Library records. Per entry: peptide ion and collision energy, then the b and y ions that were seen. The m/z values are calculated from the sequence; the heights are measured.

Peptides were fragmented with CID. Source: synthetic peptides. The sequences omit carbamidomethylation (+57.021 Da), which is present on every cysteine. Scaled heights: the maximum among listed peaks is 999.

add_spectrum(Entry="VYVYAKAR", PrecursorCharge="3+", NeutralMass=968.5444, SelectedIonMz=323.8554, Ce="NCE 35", mzs=[435.75, 354.21, 263.14, 445.29, 304.68, 246.16, 608.35], intensities=[999, 919, 120, 60, 50, 20, 20], label=["y7^2", "y6^2", "b2", "y4", "y5^2", "y2", "y5"])

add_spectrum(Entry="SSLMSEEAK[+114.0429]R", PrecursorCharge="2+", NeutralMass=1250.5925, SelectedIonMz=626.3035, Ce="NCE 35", mzs=[617.34, 833.41, 539.25, 746.38, 964.45, 488.29, 417.26, 288.16, 482.73, 1077.54, 419.20, 582.79, 506.23, 764.31, 835.35], intensities=[999, 490, 200, 190, 170, 160, 110, 90, 90, 90, 40, 40, 20, 20, 20], label=["y4", "y6", "b9^2", "y5", "y7", "y3", "y2", "b3", "y7^2", "y8", "b4", "y9^2", "b5", "b7", "b8"])

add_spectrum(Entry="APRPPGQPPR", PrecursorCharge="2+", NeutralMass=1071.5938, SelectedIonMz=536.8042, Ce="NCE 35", mzs=[748.41, 704.38, 325.20, 452.76, 352.70, 374.71, 519.30, 369.22, 501.29, 326.18, 651.36, 554.30, 175.12, 497.28, 576.33, 898.49, 401.22, 449.75, 422.25], intensities=[999, 390, 230, 190, 160, 160, 160, 90, 80, 60, 60, 40, 30, 30, 30, 30, 20, 20, 10], label=["y7", "b7", "b3", "y8^2", "b7^2", "y7^2", "b5", "y3", "y9^2", "y6^2", "y6", "y5", "y1", "y4", "b6", "b9", "b8^2", "b9^2", "b4"])

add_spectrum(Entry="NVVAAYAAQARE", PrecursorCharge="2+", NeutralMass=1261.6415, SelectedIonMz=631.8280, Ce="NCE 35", mzs=[558.30, 404.70, 574.29, 950.47, 808.39, 503.26, 1049.54, 375.20, 645.33, 760.40, 888.46, 879.43, 959.49, 689.36, 304.16, 313.19, 455.26, 525.27, 618.32, 384.22, 1115.60, 214.12], intensities=[999, 539, 250, 240, 230, 210, 210, 200, 180, 180, 170, 160, 160, 140, 120, 120, 110, 100, 90, 80, 70, 60], label=["b11^2", "y7^2", "y5", "y9", "y7", "y4", "y10", "y3", "y6", "b8", "b9", "y8", "b10", "b7", "y2", "b3", "b5", "y10^2", "b6", "b4", "b11", "b2"])

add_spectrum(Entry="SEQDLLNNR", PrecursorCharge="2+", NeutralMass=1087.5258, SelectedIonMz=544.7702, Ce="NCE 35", mzs=[403.20, 516.29, 436.73, 744.40, 686.34, 872.46, 573.25, 629.37, 460.17, 217.08, 289.16, 345.14, 800.38, 914.42, 175.12, 501.25], intensities=[999, 939, 919, 529, 480, 470, 410, 240, 190, 180, 170, 110, 100, 40, 30, 30], label=["y3", "y4", "y7^2", "y6", "b6", "y7", "b5", "y5", "b4", "b2", "y2", "b3", "b7", "b8", "y1", "y8^2"])

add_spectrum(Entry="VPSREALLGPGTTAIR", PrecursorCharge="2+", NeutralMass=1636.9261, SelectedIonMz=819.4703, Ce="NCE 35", mzs=[772.43, 1069.64, 866.51, 885.52, 1463.82, 1198.68, 715.41, 998.60, 721.41, 753.43, 769.94, 923.53, 440.26, 677.89, 569.30, 1350.74, 640.34, 433.76, 462.27, 561.34, 732.41, 1077.61, 589.83, 618.36, 1178.65, 1279.70, 460.29, 499.80, 539.31, 599.84, 675.87, 1020.58, 443.26, 510.80, 535.32, 1354.78], intensities=[999, 428, 387, 387, 387, 367, 347, 306, 285, 265, 265, 265, 143, 143, 122, 122, 102, 82, 82, 82, 82, 82, 61, 61, 61, 61, 41, 41, 41, 41, 41, 41, 20, 20, 20, 20], label=["y8", "y11", "b8", "y9", "b15", "y12", "y7", "y10", "y14^2", "b7", "y15^2", "b9", "b4", "y13^2", "b5", "b14", "b6", "b8^2", "b9^2", "y5", "b15^2", "b11", "b12^2", "y6", "b12", "b13", "y4", "y10^2", "b11^2", "y12^2", "b14^2", "b10", "y9^2", "b10^2", "y11^2", "y13"])

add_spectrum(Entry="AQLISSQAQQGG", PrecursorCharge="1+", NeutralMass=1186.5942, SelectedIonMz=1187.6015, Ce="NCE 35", mzs=[927.49, 799.43, 762.34, 988.51, 728.39, 675.31, 875.42, 588.27, 426.27, 513.30, 600.34, 389.18, 460.22, 1112.57, 1116.56], intensities=[999, 691, 680, 414, 393, 298, 298, 181, 128, 96, 96, 85, 74, 32, 21], label=["b9", "b8", "y8", "y10", "b7", "y7", "y9", "y6", "b4", "b5", "b6", "y4", "y5", "b11", "y11"])

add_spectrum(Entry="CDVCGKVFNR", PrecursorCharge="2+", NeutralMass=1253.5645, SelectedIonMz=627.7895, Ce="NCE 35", mzs=[490.26, 535.16, 720.28, 436.23, 880.45, 375.13, 440.73, 276.06, 819.35, 979.51, 592.19, 547.77, 663.39, 966.42, 289.16, 1080.46, 483.71, 540.73], intensities=[999, 657, 657, 605, 605, 447, 289, 237, 210, 210, 184, 131, 105, 105, 79, 79, 53, 53], label=["y8^2", "b4", "b6", "y3", "y7", "b3", "y7^2", "b2", "b7", "y8", "b5", "y9^2", "y5", "b8", "y2", "b9", "b8^2", "b9^2"])

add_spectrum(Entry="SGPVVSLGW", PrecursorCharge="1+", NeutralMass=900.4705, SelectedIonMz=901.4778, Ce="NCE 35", mzs=[697.39, 640.37, 440.25, 561.30, 527.28, 757.42, 341.18, 462.23, 262.12, 375.20, 660.37, 814.45], intensities=[999, 882, 699, 350, 283, 283, 100, 100, 50, 50, 33, 33], label=["b8", "b7", "b5", "y5", "b6", "y7", "b4", "y4", "y2", "y3", "y6", "y8"])

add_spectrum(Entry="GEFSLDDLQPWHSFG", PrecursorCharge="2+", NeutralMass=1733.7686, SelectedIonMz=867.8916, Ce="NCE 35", mzs=[730.33, 1005.45, 830.38, 1201.53, 877.39, 774.86, 1086.50, 971.47, 447.20, 756.84, 764.31, 839.38, 649.28, 713.33, 858.39, 1288.58, 1314.61, 1401.64, 421.17, 534.26, 633.28, 1425.64, 701.33], intensities=[999, 529, 140, 120, 80, 70, 60, 50, 40, 40, 40, 40, 30, 30, 30, 30, 30, 30, 20, 20, 20, 20, 10], label=["y6", "b9", "b14^2", "y10", "b8", "y13^2", "y9", "y8", "y4", "b13^2", "b7", "y14^2", "b6", "b12^2", "y7", "b11", "y11", "y12", "b4", "b5", "y5", "b12", "y12^2"])

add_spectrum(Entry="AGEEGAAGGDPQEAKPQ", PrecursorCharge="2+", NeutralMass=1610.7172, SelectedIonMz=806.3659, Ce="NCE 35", mzs=[1168.56, 444.17, 1169.47, 797.42, 1026.49, 815.32, 1040.43, 1097.52, 572.30, 586.25, 742.34, 515.21, 969.46, 912.37, 1225.58, 677.82, 387.15, 643.27, 700.29, 770.85, 258.11, 584.78, 613.29, 733.33], intensities=[999, 579, 450, 400, 250, 230, 210, 190, 160, 100, 90, 80, 70, 60, 60, 50, 30, 30, 30, 30, 10, 10, 10, 10], label=["y12", "b5", "b13", "y7", "y10", "b10", "b12", "y11", "y5", "b7", "y15^2", "b6", "y9", "b11", "y13", "y14^2", "b4", "b8", "b9", "y16^2", "b3", "y12^2", "y13^2", "b16^2"])

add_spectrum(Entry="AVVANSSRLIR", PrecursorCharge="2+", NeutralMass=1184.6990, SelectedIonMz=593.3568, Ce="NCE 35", mzs=[1011.59, 508.30, 785.43, 288.20, 270.18, 175.12, 898.51, 401.29, 458.77, 557.39, 845.50, 916.53, 731.45, 366.23, 455.26, 171.11, 341.22, 423.25, 644.42, 1015.60, 322.71, 393.22, 449.76, 542.29, 629.33], intensities=[999, 342, 260, 246, 219, 205, 205, 178, 164, 150, 123, 123, 96, 82, 82, 68, 68, 68, 55, 55, 27, 27, 27, 27, 14], label=["b10", "y9^2", "b8", "y2", "b3", "y1", "b9", "y3", "y8^2", "y4", "y7", "y8", "y6", "y6^2", "b5", "b2", "b4", "y7^2", "y5", "y9", "y5^2", "b8^2", "b9^2", "b6", "b7"])

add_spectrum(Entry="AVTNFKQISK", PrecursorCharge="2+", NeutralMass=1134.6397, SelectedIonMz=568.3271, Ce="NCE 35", mzs=[483.27, 902.51, 965.54, 533.27, 750.45, 864.49, 475.29, 603.38, 989.54, 234.14, 432.75, 789.43, 347.23, 272.16, 171.11, 375.73, 661.37, 386.20, 495.27], intensities=[999, 296, 252, 198, 154, 143, 132, 132, 132, 121, 99, 66, 55, 44, 33, 22, 22, 11, 11], label=["y8^2", "b8", "y8", "b5", "y6", "y7", "y4", "y5", "b9", "y2", "y7^2", "b7", "y3", "b3", "b2", "y6^2", "b6", "b4", "b9^2"])